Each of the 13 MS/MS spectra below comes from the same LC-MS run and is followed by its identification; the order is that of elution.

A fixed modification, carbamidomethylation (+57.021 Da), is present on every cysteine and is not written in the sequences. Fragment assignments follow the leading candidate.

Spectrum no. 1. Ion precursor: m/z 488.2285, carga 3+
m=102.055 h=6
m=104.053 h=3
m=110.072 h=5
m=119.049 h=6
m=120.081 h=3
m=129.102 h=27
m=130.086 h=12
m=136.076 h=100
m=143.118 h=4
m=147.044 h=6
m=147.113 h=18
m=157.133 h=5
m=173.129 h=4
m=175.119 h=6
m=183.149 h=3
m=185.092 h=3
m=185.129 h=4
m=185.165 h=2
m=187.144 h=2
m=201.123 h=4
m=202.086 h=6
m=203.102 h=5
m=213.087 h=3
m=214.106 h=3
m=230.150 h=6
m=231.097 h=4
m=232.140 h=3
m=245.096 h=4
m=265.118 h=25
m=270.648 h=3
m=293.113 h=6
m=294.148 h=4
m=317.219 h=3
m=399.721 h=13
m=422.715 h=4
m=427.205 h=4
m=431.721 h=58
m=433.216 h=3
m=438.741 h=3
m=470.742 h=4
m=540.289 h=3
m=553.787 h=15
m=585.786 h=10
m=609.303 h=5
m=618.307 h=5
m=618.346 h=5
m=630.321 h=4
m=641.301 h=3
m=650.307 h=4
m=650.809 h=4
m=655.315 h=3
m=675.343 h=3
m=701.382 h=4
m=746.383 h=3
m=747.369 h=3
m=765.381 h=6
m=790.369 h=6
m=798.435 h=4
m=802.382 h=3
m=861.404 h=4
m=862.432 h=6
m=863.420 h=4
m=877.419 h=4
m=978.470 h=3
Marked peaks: 147.113 = y1, 294.148 = y2, 470.742 = y7++, 585.786 = y9++, 650.307 = y10++, 293.113 = b2, 129.102 = y1-H2O, 130.086 = y1-NH3, 230.150 = y2-CH4SO, 438.741 = y7-CH4SO++, 553.787 = y9-CH4SO++, 618.307 = y10-CH4SO++, 641.301 = y10-H2O++, 265.118 = a2, 102.055 = imm. E, 104.053 = imm. M, 136.076 = imm. Y, 650.809 = y10++ 13C
Best candidate: YETEVRPYMM(ox)K
Chance of being right: 95%

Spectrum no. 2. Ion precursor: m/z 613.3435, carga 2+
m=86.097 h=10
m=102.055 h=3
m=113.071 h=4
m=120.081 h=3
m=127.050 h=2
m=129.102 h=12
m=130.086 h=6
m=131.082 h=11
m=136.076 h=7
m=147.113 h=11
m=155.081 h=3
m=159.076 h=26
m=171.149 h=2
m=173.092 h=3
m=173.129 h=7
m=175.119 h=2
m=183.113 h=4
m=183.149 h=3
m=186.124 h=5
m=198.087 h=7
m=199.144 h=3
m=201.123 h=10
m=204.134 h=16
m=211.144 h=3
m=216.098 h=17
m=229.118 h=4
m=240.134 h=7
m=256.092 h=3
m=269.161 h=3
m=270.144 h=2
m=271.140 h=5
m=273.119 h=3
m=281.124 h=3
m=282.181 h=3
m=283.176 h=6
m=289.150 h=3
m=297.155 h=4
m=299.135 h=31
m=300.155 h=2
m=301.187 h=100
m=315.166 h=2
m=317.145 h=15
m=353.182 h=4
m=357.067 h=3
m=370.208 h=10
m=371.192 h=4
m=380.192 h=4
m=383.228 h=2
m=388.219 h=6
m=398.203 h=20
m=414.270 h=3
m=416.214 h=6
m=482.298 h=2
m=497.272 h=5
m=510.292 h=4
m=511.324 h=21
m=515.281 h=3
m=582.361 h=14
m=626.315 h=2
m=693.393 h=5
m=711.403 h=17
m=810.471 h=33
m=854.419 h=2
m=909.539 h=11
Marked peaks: 147.113 = y1, 204.134 = y2, 301.187 = y3, 414.270 = y4, 511.324 = y5, 582.361 = y6, 711.403 = y7, 810.471 = y8, 909.539 = y9, 159.076 = b2, 216.098 = b3, 317.145 = b4, 416.214 = b5, 515.281 = b6, 129.102 = y1-H2O, 130.086 = y1-NH3, 186.124 = y2-H2O, 283.176 = y3-H2O, 693.393 = y7-H2O, 198.087 = b3-H2O, 299.135 = b4-H2O, 398.203 = b5-H2O, 497.272 = b6-H2O, 626.315 = b7-H2O, 131.082 = a2, 289.150 = a4, 388.219 = a5, 155.081 = PG internal, 171.149 = VV-CO internal, 173.129 = TV-CO internal, 183.113 = TV-H2O internal, 183.149 = PL-CO internal, 199.144 = VV internal, 201.123 = TV internal, 211.144 = PL internal, 229.118 = VE internal, 282.181 = APL internal, 300.155 = VEA internal, 315.166 = GGTV internal, 86.097 = imm. L/I, 102.055 = imm. E
Best candidate: TGGTVVEAPLPGK
Chance of being right: 99%

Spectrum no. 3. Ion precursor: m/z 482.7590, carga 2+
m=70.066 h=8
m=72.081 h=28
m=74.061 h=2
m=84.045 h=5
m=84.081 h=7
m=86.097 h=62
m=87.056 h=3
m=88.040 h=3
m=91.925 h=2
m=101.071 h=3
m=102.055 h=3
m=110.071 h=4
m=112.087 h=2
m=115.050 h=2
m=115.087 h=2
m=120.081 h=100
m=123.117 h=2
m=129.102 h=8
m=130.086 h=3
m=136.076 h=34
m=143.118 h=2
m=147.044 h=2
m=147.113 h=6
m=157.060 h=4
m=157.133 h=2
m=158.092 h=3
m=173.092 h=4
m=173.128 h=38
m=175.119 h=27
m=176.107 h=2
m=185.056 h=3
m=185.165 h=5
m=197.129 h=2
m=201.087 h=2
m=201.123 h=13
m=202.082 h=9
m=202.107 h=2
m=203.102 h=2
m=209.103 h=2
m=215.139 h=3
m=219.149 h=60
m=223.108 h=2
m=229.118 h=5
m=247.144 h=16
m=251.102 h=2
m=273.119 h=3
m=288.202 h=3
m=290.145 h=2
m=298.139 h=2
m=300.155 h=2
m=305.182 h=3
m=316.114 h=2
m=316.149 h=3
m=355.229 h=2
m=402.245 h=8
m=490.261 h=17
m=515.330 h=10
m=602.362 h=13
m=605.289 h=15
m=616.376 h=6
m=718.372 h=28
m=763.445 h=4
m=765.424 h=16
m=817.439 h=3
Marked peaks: 175.119 = y1, 290.145 = y2, 490.261 = y4, 605.289 = y5, 718.372 = y6, 817.439 = y7, 247.144 = b2, 158.092 = y1-NH3, 273.119 = y2-NH3, 219.149 = a2, 173.128 = SI-CO internal, 201.123 = SI internal, 229.118 = ID internal, 298.139 = IDS-H2O internal, 316.149 = IDS internal, 72.081 = imm. V, 86.097 = imm. L/I, 88.040 = imm. D, 112.087 = imm. R-NH3, 120.081 = imm. F
Best candidate: FVIDSIDR
Chance of being right: 99%

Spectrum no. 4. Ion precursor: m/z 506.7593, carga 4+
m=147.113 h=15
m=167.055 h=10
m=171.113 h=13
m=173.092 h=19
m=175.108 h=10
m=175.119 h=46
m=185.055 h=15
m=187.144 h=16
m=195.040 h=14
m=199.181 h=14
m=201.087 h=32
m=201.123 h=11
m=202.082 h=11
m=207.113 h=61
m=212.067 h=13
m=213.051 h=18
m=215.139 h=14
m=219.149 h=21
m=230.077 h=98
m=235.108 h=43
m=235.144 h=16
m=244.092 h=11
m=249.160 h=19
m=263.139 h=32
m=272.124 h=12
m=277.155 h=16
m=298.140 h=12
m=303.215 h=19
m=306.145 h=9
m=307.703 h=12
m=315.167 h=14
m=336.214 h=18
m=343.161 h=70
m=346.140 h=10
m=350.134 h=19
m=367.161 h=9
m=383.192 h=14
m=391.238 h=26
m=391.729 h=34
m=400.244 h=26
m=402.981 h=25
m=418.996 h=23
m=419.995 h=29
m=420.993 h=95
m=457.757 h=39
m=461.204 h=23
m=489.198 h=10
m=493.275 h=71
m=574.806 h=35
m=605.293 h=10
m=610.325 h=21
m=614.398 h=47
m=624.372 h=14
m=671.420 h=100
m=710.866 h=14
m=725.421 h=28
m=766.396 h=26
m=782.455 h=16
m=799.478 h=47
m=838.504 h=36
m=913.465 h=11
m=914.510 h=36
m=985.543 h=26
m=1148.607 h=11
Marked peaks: 175.119 = y1, 303.215 = y2, 614.398 = y5, 307.703 = y5++, 671.420 = y6, 336.214 = y6++, 799.478 = y7, 400.244 = y7++, 914.510 = y8, 457.757 = y8++, 985.543 = y9, 493.275 = y9++, 1148.607 = y10, 574.806 = y10++, 610.325 = y11++, 230.077 = b2, 343.161 = b3, 605.293 = b5, 782.455 = y7-NH3, 391.238 = y7-H2O++, 391.729 = y7-NH3++, 212.067 = b2-H2O, 213.051 = b2-NH3, 489.198 = b4-NH3, 202.082 = a2, 315.167 = a3, 171.113 = VA internal, 173.092 = AE-CO internal, 187.144 = TL-CO internal, 201.087 = AE internal, 207.113 = AY-CO internal, 215.139 = TL internal, 235.108 = AY internal, 235.144 = YV-CO internal, 244.092 = DQ internal, 249.160 = LY-CO internal, 263.139 = YV internal, 272.124 = AEA internal, 277.155 = LY internal, 306.145 = AYA internal, 350.134 = YAD internal
Best candidate: DNLYVAEAYADQGPTLKR
Chance of being right: 99%

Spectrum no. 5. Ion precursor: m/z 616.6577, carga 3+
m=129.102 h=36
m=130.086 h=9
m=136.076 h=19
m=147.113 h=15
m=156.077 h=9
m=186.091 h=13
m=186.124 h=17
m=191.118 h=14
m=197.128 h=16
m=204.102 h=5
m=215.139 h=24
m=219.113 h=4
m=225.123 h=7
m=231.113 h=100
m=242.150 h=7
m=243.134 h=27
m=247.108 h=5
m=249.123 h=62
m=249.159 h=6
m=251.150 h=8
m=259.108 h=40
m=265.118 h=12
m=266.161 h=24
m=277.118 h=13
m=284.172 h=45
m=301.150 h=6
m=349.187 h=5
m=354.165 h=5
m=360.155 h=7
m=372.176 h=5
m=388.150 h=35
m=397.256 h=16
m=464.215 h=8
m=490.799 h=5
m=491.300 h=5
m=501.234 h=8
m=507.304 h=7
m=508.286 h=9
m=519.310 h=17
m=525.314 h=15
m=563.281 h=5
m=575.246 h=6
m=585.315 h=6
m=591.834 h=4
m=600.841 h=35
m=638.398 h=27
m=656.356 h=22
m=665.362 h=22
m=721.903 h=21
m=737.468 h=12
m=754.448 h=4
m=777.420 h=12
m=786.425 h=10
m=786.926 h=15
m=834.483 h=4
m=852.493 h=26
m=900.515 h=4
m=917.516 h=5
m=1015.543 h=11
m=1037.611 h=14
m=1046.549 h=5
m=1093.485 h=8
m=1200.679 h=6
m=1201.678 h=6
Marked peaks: 147.113 = y1, 284.172 = y2, 397.256 = y3, 525.314 = y4, 638.398 = y5, 737.468 = y6, 852.493 = y7, 490.799 = y8++, 1037.611 = y9, 519.310 = y9++, 1200.679 = y10, 600.841 = y10++, 665.362 = y11++, 721.903 = y12++, 786.425 = y13++, 277.118 = b2, 129.102 = y1-H2O, 130.086 = y1-NH3, 266.161 = y2-H2O, 507.304 = y4-H2O, 508.286 = y4-NH3, 834.483 = y7-H2O, 591.834 = y10-H2O++, 656.356 = y11-H2O++, 777.420 = y13-H2O++, 259.108 = b2-H2O, 388.150 = b3-H2O, 501.234 = b4-H2O, 1093.485 = b9-H2O, 249.123 = a2, 186.124 = GK internal, 215.139 = EL-CO internal, 225.123 = EL-H2O internal, 242.150 = LQ internal, 243.134 = EL internal, 251.150 = IH internal, 301.150 = GKD internal, 349.187 = YGK internal, 354.165 = ELE-H2O internal, 372.176 = ELE internal, 464.215 = YGKD internal, 136.076 = imm. Y, 491.300 = y8++ 13C, 786.926 = y13++ 13C, 1201.678 = y10 13C
Best candidate: EFELEYGKDVLQIHK
Chance of being right: 99%

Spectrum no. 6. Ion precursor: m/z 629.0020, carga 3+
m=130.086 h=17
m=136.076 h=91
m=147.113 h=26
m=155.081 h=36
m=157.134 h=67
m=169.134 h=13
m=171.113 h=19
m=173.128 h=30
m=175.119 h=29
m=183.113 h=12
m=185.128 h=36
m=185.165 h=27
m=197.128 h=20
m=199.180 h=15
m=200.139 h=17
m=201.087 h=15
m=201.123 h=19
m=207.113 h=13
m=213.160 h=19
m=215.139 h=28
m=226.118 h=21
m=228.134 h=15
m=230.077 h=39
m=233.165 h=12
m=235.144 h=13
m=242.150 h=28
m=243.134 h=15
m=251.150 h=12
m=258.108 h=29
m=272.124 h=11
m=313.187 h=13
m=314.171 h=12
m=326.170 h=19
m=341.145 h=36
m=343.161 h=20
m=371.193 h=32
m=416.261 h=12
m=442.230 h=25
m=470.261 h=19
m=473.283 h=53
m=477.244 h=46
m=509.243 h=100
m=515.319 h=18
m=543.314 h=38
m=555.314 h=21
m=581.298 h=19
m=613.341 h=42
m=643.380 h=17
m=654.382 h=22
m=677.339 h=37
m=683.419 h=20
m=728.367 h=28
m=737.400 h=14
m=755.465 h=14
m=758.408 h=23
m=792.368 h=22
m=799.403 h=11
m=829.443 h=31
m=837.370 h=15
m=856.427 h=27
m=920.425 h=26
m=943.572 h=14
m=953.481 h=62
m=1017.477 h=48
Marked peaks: 175.119 = y1, 416.261 = y4, 473.283 = y5, 677.339 = y7, 792.368 = y8, 920.425 = y10, 1017.477 = y11, 509.243 = y11++, 185.128 = b2, 242.150 = b3, 313.187 = b4, 442.230 = b5, 555.314 = b6, 654.382 = b7, 613.341 = y7-CH4SO, 728.367 = y8-CH4SO, 799.403 = y9-CH4SO, 856.427 = y10-CH4SO, 953.481 = y11-CH4SO, 477.244 = y11-CH4SO++, 157.134 = a2, 226.118 = PGA internal, 258.108 = GAE internal, 314.171 = AEL internal, 341.145 = PGAD internal, 371.193 = LGAE internal
Best candidate: ALGAELVLTPGADGM(ox)GGAIR
Chance of being right: 99%

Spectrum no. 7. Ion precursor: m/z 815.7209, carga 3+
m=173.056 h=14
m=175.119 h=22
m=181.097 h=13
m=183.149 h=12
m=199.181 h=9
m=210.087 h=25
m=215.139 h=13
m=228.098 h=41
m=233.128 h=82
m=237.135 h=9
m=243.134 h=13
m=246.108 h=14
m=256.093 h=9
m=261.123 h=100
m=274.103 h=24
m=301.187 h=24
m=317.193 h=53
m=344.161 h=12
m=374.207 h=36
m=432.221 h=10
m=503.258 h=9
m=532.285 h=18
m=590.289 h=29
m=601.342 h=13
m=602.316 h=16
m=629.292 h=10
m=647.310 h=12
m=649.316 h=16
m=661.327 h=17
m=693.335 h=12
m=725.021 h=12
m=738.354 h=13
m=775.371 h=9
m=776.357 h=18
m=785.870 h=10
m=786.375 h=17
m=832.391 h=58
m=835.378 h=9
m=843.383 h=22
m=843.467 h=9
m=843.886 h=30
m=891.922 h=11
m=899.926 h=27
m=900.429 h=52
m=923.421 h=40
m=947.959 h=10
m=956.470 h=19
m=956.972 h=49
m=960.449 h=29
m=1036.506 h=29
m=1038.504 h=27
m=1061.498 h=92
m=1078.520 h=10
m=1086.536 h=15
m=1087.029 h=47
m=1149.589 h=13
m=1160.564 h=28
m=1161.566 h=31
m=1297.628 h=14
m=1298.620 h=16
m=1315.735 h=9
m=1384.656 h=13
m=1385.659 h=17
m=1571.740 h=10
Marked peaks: 175.119 = y1, 317.193 = y3, 432.221 = y4, 503.258 = y5, 590.289 = y6, 661.327 = y7, 775.371 = y8, 832.391 = y9, 960.449 = y10, 1160.564 = y12, 1297.628 = y13, 649.316 = y13++, 785.870 = y15++, 843.383 = y16++, 899.926 = y17++, 956.470 = y18++, 1086.536 = y20++, 173.056 = b2, 274.103 = b3, 647.310 = b6, 1061.498 = b9, 1384.656 = b12, 947.959 = y18-NH3++, 256.093 = b3-H2O, 629.292 = b6-H2O, 246.108 = a3, 374.207 = PYI internal, 602.316 = PYILD internal, 786.375 = y15++ 13C, 843.886 = y16++ 13C, 900.429 = y17++ 13C, 1161.566 = y12 13C, 1385.659 = b12 13C
Best candidate: DGTPYILDWSHVTQGNASADAAR
Chance of being right: 99%

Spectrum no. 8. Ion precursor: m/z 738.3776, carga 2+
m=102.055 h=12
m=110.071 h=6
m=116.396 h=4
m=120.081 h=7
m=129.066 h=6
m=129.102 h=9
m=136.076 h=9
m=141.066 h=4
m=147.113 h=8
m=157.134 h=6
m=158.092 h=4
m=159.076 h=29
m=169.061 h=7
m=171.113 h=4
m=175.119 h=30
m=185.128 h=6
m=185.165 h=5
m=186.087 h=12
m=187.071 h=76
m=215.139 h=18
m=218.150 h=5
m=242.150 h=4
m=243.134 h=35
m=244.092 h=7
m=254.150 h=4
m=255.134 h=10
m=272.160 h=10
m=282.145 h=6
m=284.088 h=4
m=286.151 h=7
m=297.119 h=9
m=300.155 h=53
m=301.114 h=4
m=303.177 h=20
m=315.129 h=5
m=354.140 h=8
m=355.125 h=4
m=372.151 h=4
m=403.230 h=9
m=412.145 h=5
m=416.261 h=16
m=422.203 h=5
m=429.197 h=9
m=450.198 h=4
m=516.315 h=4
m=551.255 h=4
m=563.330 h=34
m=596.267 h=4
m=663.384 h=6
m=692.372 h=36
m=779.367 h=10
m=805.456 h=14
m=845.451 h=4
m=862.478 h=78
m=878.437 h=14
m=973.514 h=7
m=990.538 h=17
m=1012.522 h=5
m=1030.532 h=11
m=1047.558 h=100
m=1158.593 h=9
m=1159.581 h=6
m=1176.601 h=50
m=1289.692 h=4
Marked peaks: 175.119 = y1, 303.177 = y2, 416.261 = y3, 563.330 = y4, 692.372 = y5, 805.456 = y6, 403.230 = y6++, 862.478 = y7, 990.538 = y8, 1047.558 = y9, 1176.601 = y10, 1289.692 = y11, 187.071 = b2, 300.155 = b3, 429.197 = b4, 158.092 = y1-NH3, 286.151 = y2-NH3, 845.451 = y7-NH3, 973.514 = y8-NH3, 1030.532 = y9-NH3, 1158.593 = y10-H2O, 1159.581 = y10-NH3, 169.061 = b2-H2O, 282.145 = b3-H2O, 596.267 = b6-H2O, 159.076 = a2, 272.160 = a3, 157.134 = AL-CO internal, 185.128 = AL internal, 186.087 = GQ internal, 215.139 = LE-CO internal, 242.150 = LQ internal, 243.134 = LE internal, 297.119 = EGQ-H2O internal, 315.129 = EGQ internal, 372.151 = EGQG internal, 102.055 = imm. E, 120.081 = imm. F
Best candidate: DALEGQGLEFLQR
Chance of being right: 99%
Probable co-eluting peptide: LGEHNIDVLEGNEQFINAAK, charge 3, m/z 737.71; its peaks: 147.113 = y1, 171.113 = b2, 218.150 = y2, 516.315 = y5, 551.255 = b5, 663.384 = y6, 779.367 = b7, 878.437 = b8

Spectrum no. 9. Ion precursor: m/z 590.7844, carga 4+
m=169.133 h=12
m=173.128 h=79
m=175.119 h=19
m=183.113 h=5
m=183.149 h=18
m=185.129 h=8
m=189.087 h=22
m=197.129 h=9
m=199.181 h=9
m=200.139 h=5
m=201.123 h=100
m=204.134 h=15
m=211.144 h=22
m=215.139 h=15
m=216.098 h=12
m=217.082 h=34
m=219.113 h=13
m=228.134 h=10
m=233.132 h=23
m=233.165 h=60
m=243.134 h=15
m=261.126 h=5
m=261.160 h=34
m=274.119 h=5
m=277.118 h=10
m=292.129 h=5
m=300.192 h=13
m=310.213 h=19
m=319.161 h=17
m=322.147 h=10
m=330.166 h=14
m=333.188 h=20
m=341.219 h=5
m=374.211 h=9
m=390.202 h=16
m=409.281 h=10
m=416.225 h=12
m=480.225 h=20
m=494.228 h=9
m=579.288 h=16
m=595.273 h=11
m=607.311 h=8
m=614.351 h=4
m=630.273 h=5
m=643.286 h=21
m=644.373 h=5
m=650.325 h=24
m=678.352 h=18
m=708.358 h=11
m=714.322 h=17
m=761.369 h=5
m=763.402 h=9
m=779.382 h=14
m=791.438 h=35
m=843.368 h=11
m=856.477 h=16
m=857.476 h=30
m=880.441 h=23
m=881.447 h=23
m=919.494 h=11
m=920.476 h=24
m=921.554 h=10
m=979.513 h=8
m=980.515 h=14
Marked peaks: 175.119 = y1, 333.188 = y3, 480.225 = y4, 643.286 = y5, 322.147 = y5++, 714.322 = y6, 843.368 = y7, 217.082 = b2, 330.166 = b3, 650.325 = b12++, 416.225 = y4-CH4SO, 579.288 = y5-CH4SO, 189.087 = a2
Best candidate: SELLNLADKDAEAFEAYM(ox)SAR
Chance of being right: 90%

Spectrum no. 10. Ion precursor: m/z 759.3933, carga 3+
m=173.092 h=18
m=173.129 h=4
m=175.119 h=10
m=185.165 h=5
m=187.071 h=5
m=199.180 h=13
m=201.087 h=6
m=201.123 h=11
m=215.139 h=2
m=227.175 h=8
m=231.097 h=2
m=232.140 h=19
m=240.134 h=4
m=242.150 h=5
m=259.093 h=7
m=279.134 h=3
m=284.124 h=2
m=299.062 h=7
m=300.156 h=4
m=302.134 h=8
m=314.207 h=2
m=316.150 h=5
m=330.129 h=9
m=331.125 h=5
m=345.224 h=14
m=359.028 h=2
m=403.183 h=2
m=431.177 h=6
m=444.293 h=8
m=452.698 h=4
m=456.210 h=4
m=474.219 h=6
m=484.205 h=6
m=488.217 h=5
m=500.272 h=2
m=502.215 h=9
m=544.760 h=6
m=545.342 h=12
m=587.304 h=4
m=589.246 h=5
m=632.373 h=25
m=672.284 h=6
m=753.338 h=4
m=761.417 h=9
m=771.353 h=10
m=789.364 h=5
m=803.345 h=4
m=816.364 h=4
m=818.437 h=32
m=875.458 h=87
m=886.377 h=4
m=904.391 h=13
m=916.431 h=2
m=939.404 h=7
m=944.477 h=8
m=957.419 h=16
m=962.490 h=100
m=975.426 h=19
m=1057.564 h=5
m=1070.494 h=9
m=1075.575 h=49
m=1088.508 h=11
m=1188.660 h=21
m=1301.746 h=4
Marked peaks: 175.119 = y1, 232.140 = y2, 345.224 = y3, 444.293 = y4, 545.342 = y5, 632.373 = y6, 761.417 = y7, 818.437 = y8, 875.458 = y9, 962.490 = y10, 1075.575 = y11, 1188.660 = y12, 1301.746 = y13, 173.092 = b2, 302.134 = b3, 431.177 = b4, 502.215 = b5, 589.246 = b6, 789.364 = b8, 904.391 = b9, 975.426 = b10, 1088.508 = b11, 944.477 = y10-H2O, 1057.564 = y11-H2O, 284.124 = b3-H2O, 484.205 = b5-H2O, 672.284 = b7-H2O, 771.353 = b8-H2O, 886.377 = b9-H2O, 957.419 = b10-H2O, 1070.494 = b11-H2O, 403.183 = a4, 474.219 = a5, 173.129 = TV-CO internal, 187.071 = DA internal, 199.180 = II-CO internal, 201.087 = AE internal, 201.123 = TV internal, 227.175 = II internal, 231.097 = EE-CO internal, 259.093 = EE internal, 300.156 = DAI internal, 314.207 = IIS internal, 316.150 = TVD internal, 330.129 = AEE internal, 331.125 = SGGE internal
Best candidate: TAEEASTVDAIIISGGESTVIGR
Chance of being right: 99%

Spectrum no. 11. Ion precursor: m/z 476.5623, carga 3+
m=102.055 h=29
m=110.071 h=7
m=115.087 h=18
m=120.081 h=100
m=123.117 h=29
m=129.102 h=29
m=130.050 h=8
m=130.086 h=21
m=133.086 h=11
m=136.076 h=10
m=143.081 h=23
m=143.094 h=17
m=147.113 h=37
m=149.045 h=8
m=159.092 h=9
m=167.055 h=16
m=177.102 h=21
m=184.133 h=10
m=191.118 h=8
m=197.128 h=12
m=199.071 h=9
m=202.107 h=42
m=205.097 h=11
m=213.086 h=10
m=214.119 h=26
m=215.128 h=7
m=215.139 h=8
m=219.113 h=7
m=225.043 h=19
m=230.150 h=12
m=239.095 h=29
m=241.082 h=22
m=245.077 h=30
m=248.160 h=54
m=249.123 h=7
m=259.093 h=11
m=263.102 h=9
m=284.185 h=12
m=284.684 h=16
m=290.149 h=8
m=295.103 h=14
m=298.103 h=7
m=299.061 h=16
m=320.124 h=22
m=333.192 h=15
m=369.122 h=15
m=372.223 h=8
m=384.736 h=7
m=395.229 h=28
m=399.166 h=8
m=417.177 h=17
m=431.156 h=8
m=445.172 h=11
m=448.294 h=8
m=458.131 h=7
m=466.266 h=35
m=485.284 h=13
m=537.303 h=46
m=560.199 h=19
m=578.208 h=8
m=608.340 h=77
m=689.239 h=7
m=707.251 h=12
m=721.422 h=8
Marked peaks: 147.113 = y1, 248.160 = y2, 395.229 = y3, 466.266 = y4, 537.303 = y5, 608.340 = y6, 721.422 = y7, 259.093 = b2, 578.208 = b5, 707.251 = b6, 129.102 = y1-H2O, 130.086 = y1-NH3, 230.150 = y2-H2O, 241.082 = b2-H2O, 298.103 = b3-H2O, 445.172 = b4-H2O, 560.199 = b5-H2O, 689.239 = b6-H2O, 102.055 = a1, 115.087 = AA-CO internal, 143.081 = AA internal, 177.102 = GF-CO internal, 191.118 = AF-CO internal, 205.097 = GF internal, 214.119 = AAA internal, 219.113 = AF internal, 245.077 = DE internal, 249.123 = FT internal, 263.102 = FD internal, 290.149 = AAF internal, 320.124 = GFD internal, 120.081 = imm. F
Best candidate: EEGFDEIAAAFTK
Chance of being right: 99%

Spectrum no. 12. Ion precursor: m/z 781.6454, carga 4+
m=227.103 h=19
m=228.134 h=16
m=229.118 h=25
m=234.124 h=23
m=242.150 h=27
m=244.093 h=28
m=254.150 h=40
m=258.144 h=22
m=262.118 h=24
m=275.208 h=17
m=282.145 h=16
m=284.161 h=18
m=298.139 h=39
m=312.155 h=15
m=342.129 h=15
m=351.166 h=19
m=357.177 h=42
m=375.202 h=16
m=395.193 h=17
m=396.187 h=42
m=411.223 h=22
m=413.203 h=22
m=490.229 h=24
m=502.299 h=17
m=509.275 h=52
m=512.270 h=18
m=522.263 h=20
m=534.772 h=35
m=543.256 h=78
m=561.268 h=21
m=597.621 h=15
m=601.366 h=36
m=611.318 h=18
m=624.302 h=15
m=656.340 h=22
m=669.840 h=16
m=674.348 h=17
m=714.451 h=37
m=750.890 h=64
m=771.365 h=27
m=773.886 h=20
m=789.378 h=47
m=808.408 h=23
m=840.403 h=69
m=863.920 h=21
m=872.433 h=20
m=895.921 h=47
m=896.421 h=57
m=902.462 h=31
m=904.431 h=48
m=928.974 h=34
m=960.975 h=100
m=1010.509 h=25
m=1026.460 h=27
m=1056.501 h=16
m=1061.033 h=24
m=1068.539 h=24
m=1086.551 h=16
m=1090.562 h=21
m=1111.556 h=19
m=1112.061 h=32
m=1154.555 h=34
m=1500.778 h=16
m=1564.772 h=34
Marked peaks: 275.208 = y2, 509.275 = y4, 624.302 = y5, 1026.460 = y8, 1154.555 = y9, 669.840 = y11++, 1564.772 = y13, 522.263 = y13+++, 840.403 = y14++, 904.431 = y15++, 960.975 = y16++, 1010.509 = y17++, 1061.033 = y18++, 1111.556 = y19++, 561.268 = b5, 674.348 = b6, 789.378 = b7, 902.462 = b8, 1090.562 = y9-CH4SO, 1500.778 = y13-CH4SO, 773.886 = y13-H2O++, 808.408 = y14-CH4SO++, 872.433 = y15-CH4SO++, 895.921 = y15-NH3++, 928.974 = y16-CH4SO++, 282.145 = b3-H2O, 396.187 = b4-H2O, 543.256 = b5-H2O, 656.340 = b6-H2O, 771.365 = b7-H2O, 1086.551 = b10-H2O, 227.103 = PE internal, 228.134 = IN internal, 229.118 = ID internal, 234.124 = NF-CO internal, 242.150 = LQ internal, 244.093 = QD internal, 258.144 = KE internal, 262.118 = NF internal, 298.139 = PEA internal, 342.129 = DPE internal, 357.177 = LQD internal, 375.202 = INF internal, 411.223 = PEAL internal, 490.229 = NFID internal, 896.421 = y15-NH3++ 13C, 1112.061 = y19++ 13C
Best candidate: EGINFIDITTVLQDPEALKECIDSM(ox)KK
Chance of being right: 99%

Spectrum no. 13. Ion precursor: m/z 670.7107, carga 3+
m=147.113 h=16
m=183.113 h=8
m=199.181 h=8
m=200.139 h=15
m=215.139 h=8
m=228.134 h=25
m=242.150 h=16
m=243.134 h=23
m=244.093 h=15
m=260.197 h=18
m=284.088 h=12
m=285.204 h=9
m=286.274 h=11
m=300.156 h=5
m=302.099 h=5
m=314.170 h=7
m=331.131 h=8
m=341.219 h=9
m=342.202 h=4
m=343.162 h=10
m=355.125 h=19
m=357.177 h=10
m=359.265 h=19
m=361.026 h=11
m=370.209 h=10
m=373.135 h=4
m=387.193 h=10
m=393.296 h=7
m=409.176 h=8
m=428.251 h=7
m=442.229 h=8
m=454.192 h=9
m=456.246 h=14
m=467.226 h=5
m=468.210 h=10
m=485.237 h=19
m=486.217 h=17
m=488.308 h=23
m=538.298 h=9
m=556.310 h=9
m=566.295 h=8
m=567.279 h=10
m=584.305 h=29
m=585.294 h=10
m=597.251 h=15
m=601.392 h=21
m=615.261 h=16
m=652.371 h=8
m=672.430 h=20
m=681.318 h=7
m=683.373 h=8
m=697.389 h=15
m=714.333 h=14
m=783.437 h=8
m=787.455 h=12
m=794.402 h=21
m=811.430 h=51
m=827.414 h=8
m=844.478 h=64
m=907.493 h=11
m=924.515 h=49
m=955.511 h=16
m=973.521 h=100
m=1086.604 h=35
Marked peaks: 147.113 = y1, 260.197 = y2, 359.265 = y3, 488.308 = y4, 601.392 = y5, 672.430 = y6, 787.455 = y7, 844.478 = y8, 973.521 = y9, 1086.604 = y10, 242.150 = b3, 370.209 = b4, 485.237 = b5, 584.305 = b6, 697.389 = b7, 811.430 = b8, 924.515 = b9, 955.511 = y9-H2O, 467.226 = b5-H2O, 468.210 = b5-NH3, 566.295 = b6-H2O, 567.279 = b6-NH3, 794.402 = b8-NH3, 907.493 = b9-NH3, 556.310 = a6, 783.437 = a8, 200.139 = IN-CO internal, 215.139 = IE-CO internal, 228.134 = IN internal, 243.134 = IE internal, 244.093 = QD internal, 284.088 = EGD-H2O internal, 300.156 = IEG internal, 302.099 = EGD internal, 314.170 = ALE internal, 341.219 = INI internal, 342.202 = LEV internal, 343.162 = QDV internal, 357.177 = LQD internal, 373.135 = EGDA internal, 442.229 = DVIN internal, 456.246 = LQDV internal
Best candidate: AGLQDVINIIEGDALEVLK
Chance of being right: 99%

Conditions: Experimental condition: organism: SEM1b microbial consortium (Ruminiclostridium thermocellum, Coprothermobacter proteolyticus, Methanothermobacter thermautotrophicus and others); material: cells from culture; medium: spruce cellulose medium; time: 13 h. Protein cleavage by trypsin. Recorded with HCD fragmentation (instrument: Q Exactive).